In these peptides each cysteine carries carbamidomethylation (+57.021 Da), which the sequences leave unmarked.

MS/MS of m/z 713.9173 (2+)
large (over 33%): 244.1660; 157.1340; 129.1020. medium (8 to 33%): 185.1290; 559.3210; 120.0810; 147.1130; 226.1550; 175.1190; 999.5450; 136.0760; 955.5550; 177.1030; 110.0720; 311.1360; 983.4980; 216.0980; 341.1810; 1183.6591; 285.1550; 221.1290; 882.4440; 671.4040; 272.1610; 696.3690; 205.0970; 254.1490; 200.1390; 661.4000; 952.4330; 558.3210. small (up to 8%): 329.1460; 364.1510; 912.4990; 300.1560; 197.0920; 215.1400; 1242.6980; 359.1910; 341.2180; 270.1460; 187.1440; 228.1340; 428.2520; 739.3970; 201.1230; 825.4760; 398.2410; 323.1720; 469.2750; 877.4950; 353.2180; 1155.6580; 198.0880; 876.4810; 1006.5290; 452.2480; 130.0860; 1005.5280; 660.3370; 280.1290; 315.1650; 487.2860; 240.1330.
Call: AISSLGNLLAKDPK - 99%
PTMs: none
Formula: C63H111N17O20
Share of listed intensity explained: 57%
Bonds covered: 9 of 13
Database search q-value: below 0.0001
Protein match: ATP synthase subunit 5, mitochondrial (atp-5, Q9P602)
Species: Neurospora crassa
Residues whose order the peaks leave open: A1-I2, G6-L8, K11-D12
Annotation: 244.1660 y2, 157.1340 a2, 129.1020 y1-H2O, 185.1290 b2, 147.1130 y1, 226.1550 y2-H2O, 955.5550 y9, 341.1810 b4-H2O, 1183.6591 b12, 285.1550 int(LGN), 671.4040 y6, 272.1610 b3, 254.1490 b3-H2O, 200.1390 int(AK), 558.3210 y5, 1242.6980 y12, 359.1910 b4, 341.2180 int(NLL), 228.1340 int(NL), 428.2520 int(LAKD), 739.3970 b8-NH3, 201.1230 int(IS), 398.2410 int(LGNL), 469.2750 y4-H2O, 1155.6580 y11, 130.0860 y1-NH3, 315.1650 int(AKD), 487.2860 y4

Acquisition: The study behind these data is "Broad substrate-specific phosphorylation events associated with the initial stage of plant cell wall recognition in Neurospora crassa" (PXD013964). Sample origin: Neurospora crassa. Recorded for this sample: strain: FGSC 2489; genotype: wild type; medium: Vogel's salts, pre-grown on 2% sucrose; treatment: D-galacturonic acid + L-rhamnose; dose: 1 mM each; time: 2 minute. Cleavage enzyme: trypsin. Instrument | Q Exactive.